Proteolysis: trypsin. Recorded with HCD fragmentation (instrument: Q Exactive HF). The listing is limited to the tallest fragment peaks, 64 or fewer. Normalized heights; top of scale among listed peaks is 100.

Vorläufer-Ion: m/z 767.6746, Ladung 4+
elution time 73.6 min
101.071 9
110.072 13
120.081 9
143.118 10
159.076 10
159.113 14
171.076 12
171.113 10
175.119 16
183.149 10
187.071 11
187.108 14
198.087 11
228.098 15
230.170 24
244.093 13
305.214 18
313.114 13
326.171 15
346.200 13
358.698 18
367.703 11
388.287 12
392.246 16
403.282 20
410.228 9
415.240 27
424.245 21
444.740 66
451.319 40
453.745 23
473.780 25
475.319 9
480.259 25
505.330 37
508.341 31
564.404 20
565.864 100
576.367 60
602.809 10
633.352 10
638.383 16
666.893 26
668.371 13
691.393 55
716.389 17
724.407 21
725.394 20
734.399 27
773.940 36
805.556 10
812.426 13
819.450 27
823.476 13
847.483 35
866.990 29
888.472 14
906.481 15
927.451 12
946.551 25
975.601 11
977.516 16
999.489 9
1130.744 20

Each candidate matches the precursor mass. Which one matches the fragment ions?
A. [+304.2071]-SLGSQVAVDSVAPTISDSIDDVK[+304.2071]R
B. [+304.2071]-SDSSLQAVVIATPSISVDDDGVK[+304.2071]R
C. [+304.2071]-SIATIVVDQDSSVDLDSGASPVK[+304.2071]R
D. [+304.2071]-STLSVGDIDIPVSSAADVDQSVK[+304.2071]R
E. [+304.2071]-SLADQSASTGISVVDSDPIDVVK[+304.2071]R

E, sequence [+304.2071]-SLADQSASTGISVVDSDPIDVVK[+304.2071]R.

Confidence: 99%
Identified fragments:
101.071	immonium Q
143.118	internal GI-28
159.076	internal SA
159.113	internal SV-28
171.113	internal GI
175.119	y(1)
187.071	internal AD
187.108	internal SV
244.093	internal DQ
305.214	whole tag
326.171	internal DPI
392.246	b(1)
403.282	y(4)^2+
505.330	b(2)
565.864	y(7)^2+
576.367	b(3)
666.893	y(9)^2+
691.393	b(4)
724.407	y(10)^2+
773.940	y(11)^2+
805.556	y(4)
819.450	b(5)
823.476	y(12)^2+
866.990	y(13)^2+
888.472	b(6)-18
906.481	b(6)
977.516	b(7)